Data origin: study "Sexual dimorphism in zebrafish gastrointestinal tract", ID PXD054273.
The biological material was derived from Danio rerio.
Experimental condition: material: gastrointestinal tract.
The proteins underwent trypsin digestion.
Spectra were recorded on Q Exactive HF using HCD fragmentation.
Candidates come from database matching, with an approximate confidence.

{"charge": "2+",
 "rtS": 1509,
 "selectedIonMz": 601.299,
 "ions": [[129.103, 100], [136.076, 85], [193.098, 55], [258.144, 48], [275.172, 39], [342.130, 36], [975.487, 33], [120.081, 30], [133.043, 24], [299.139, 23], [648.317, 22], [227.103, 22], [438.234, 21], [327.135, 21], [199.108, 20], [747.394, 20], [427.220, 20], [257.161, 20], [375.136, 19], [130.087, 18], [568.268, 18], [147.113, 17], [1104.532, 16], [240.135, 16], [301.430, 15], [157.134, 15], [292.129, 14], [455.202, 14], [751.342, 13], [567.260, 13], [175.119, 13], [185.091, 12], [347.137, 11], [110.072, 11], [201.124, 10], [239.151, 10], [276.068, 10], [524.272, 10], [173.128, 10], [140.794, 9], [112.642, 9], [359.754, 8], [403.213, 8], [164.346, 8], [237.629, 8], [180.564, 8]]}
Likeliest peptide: PEDIVNC[+57.0215]NLK
Confidence: 99%
Could also be: -
Modifications: carbamidomethylation on C7; Elemental formula: C50H84N14O18S; Calculated mass: 1200.5809 Da; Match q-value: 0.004; Source protein: Actopaxin (parvaa, Q6DRM4); Position in protein: 346-355; Organism: Danio rerio; Precursor neutral mass: 1200.583 Da; Order taken from the database: I4-V5, N6-L9
Peak assignments: 147.113 y1 | 648.317 y5 | 975.487 y8 | 1104.532 y9 | 227.103 b2 | 342.130 b3 | 129.103 y1-H2O | 130.087 y1-NH3 | 199.108 a2 | 133.043 Imm-C(cam)